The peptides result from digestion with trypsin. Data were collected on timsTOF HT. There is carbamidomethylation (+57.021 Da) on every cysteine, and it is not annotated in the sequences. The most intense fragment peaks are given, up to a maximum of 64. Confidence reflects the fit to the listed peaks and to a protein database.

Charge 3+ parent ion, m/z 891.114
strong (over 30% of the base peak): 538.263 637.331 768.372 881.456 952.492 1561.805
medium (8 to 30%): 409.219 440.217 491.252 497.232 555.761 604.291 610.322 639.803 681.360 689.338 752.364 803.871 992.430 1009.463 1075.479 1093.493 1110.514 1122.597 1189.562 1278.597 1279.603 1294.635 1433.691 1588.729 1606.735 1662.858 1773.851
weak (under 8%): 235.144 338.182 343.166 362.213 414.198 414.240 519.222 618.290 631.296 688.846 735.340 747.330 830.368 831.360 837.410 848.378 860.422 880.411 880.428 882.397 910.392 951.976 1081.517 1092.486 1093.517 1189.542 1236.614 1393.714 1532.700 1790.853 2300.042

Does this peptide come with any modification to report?
No, nothing to report.

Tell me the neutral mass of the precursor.
The neutral mass is 2670.320 Da, from (m/z − 1.00728) × 3.

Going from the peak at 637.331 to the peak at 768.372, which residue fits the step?
Taking the difference yields 131.041, in agreement with methionine (M), residue mass 131.040.

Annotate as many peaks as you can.
mz,ion
768.372,y6
881.456,y7
952.492,y8
637.331,y5
1561.805,y15
538.263,y4
1606.735,b15
1110.514,b9
1009.463,b8
1294.635,y12
1122.597,y10
1278.597,b11
440.217,internal PAVGD
1588.729,b15-H2O
1189.562,b10-H2O
1093.493,b9-NH3
409.219,y3
992.430,b8-NH3
497.232,internal PAVGDG
1662.858,y16
491.252,b4
1773.851,b17-NH3
752.364,b6
1790.853,b17
1092.486,b9-H2O
235.144,a2
1532.700,b14-NH3
951.976,y18-NH3++
1393.714,y13
688.846,y13-NH3++
519.222,internal ENFQ
338.182,y2
362.213,b3
880.428,b7
735.340,b6-NH3

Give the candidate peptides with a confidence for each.
1. YVVENFQETPAVGDGLAIMVEAYR (firm)